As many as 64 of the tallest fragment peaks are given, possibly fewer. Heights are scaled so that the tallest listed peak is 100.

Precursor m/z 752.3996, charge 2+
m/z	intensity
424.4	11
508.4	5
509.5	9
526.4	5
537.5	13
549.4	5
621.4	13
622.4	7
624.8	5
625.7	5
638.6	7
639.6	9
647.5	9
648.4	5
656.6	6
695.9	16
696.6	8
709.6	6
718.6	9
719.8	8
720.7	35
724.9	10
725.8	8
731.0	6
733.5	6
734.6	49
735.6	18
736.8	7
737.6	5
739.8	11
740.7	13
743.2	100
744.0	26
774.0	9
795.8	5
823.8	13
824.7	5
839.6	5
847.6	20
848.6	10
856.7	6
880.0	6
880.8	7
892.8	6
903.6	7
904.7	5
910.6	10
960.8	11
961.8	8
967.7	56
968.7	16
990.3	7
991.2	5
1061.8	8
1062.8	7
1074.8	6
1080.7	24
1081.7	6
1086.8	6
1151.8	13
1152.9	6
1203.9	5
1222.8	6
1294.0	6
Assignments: y5+ 549.4 | y8+ 910.6 | y9+ 967.7 | y10+ 1080.7 | y11+ 1151.8 | y12+ 1222.8 | y13++ 647.5 | b5+ 424.4 | b6+ 537.5 | b8+ 709.6 | b9+ 856.7 | b11+ 1086.8 | a6+ 509.5 | prec-H2O++ 743.2 | y9+ M+1 968.7 | y10+ M+1 1081.7 | y11+ M+1 1152.9
Leading candidate: LPAAAIGDM(+15.99)VMATVK [high]
Modified residues: oxidation on M9; Formula: C65H114N16O20S2; Share of listed intensity explained: 40%; Backbone bonds with an ion: 10 of 14; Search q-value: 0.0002; Neutral mass: 1502.785 Da; Residues the ladder does not order: L1-P2, A12-K15

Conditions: The sample was sourced from Selaginella moellendorffii. Conditions of this sample: run type: fraction series; material: green tissue; extract: native protein extract, size exclusion chromatography; fraction: SEC fraction 05. Cleavage enzyme: trypsin. Instrument used: Orbitrap Fusion Lumos. Fragment masses are of low resolution, good to about 0.5 m/z.